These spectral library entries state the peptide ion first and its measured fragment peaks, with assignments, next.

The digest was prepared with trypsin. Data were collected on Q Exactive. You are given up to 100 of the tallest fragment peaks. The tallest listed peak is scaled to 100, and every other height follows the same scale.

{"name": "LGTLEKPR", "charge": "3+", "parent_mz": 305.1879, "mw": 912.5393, "MZ": [101.072, 102.055, 104.053, 110.072, 111.117, 112.088, 113.072, 115.087, 116.071, 119.050, 120.081, 120.577, 129.103, 130.086, 136.076, 140.082, 141.066, 142.122, 143.118, 147.044, 147.113, 157.109, 158.093, 159.077, 160.571, 166.086, 169.134, 171.113, 175.120, 185.165, 187.145, 197.128, 200.193, 203.122, 211.935, 215.140, 218.619, 222.125, 226.155, 229.947, 235.270, 240.136, 243.134, 245.125, 251.117, 254.149, 256.153, 258.145, 261.156, 263.906, 268.141, 269.124, 271.177, 272.173, 276.155, 280.131, 286.151, 288.204, 353.229, 368.198, 381.223, 383.233, 385.222, 392.231, 394.191, 395.193, 396.191, 398.252, 400.268, 400.735, 446.263, 482.239, 494.265, 496.253, 509.284, 511.298, 512.291, 514.257, 517.276, 529.311, 592.281, 642.396, 648.709, 911.570], "rel": [1, 7, 4, 11, 13, 12, 13, 8, 5, 13, 3, 1, 48, 11, 100, 2, 4, 1, 20, 8, 17, 2, 9, 11, 1, 1, 3, 8, 65, 5, 19, 2, 1, 2, 2, 11, 1, 1, 8, 2, 1, 16, 7, 3, 3, 12, 5, 26, 16, 2, 26, 7, 2, 41, 9, 2, 3, 10, 4, 2, 3, 2, 4, 4, 2, 8, 2, 2, 47, 3, 19, 3, 8, 4, 23, 10, 4, 2, 3, 83, 4, 60, 2, 2], "label": ["", "E immonium", "", "", "", "R-NH3 immonium", "", "", "", "", "", "", "", "", "", "", "", "", "a2", "", "", "y1-H2O", "y1-NH3", "", "", "", "", "b2", "y1", "", "", "", "", "", "", "", "", "", "", "", "", "", "", "", "", "b3-H2O", "y4-H2O^2+", "", "", "", "", "", "", "y2", "", "", "", "", "", "", "", "", "", "", "", "", "", "", "y3", "y7^2+", "", "", "", "", "", "y4-H2O", "", "", "", "y4", "", "y5", "", ""]}
Match confidence: near certain

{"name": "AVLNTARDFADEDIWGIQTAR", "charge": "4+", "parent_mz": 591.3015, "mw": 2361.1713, "MZ": [101.071, 102.056, 112.087, 115.054, 116.071, 117.058, 120.081, 129.102, 130.065, 132.081, 136.076, 141.102, 142.065, 143.118, 147.112, 158.093, 159.092, 160.076, 169.076, 170.060, 171.113, 173.092, 175.119, 183.112, 185.164, 186.124, 187.087, 199.087, 200.139, 201.086, 201.124, 211.106, 216.098, 217.081, 227.065, 227.083, 229.131, 230.113, 242.151, 244.108, 245.077, 246.156, 249.124, 284.196, 299.171, 329.190, 330.176, 347.204, 357.191, 360.103, 397.216, 416.225, 423.199, 440.227, 455.261, 457.253, 458.236, 475.263, 588.347, 609.321, 628.337, 645.368, 671.349, 777.356, 779.371, 795.402, 797.441, 814.431, 818.414, 831.446, 841.451, 849.333, 883.484, 889.447, 891.399, 920.371, 921.361, 944.527, 987.456, 988.504, 1003.404, 1004.489, 1005.474, 1020.433, 1021.427, 1059.552, 1117.456, 1118.434, 1135.466, 1174.582, 1175.577, 1230.531, 1231.513, 1248.551, 1402.617, 1418.649, 1420.629, 1473.064, 1646.806, 2226.994], "rel": [5, 5, 3, 2, 2, 3, 9, 3, 29, 16, 3, 2, 3, 63, 2, 8, 100, 1, 2, 9, 31, 4, 18, 4, 3, 1, 7, 1, 1, 3, 4, 1, 1, 3, 2, 1, 5, 2, 1, 6, 9, 7, 3, 2, 3, 1, 4, 12, 1, 5, 1, 2, 2, 2, 6, 5, 8, 33, 14, 2, 2, 85, 1, 3, 2, 3, 1, 8, 1, 34, 1, 1, 1, 3, 6, 4, 1, 1, 1, 2, 1, 6, 5, 3, 8, 4, 1, 4, 20, 2, 3, 2, 2, 36, 1, 17, 5, 1, 1, 1], "label": ["Q immonium", "E immonium", "R-NH3 immonium", "", "", "", "F immonium", "", "", "", "", "", "", "a2", "", "y1-NH3", "W immonium", "", "", "", "b2", "int TA", "y1", "", "", "", "", "", "", "", "", "", "int NT", "int DE-CO", "int DE-H2O", "", "y2-NH3", "int QT", "int IQ", "int WG", "int DE", "y2", "", "b3", "int GIQ", "y3-H2O", "y3-NH3", "y3", "int IWG", "int DED", "", "y7^2+", "", "", "", "y4-H2O", "y4-NH3", "y4", "y5", "", "y6-NH3", "y6", "", "", "", "", "", "y7-NH3", "", "y7", "b8", "", "", "", "", "", "", "y8", "", "", "", "", "", "", "", "b10", "", "", "", "b11", "", "", "", "", "", "b13", "", "", "", ""]}
Match confidence: near certain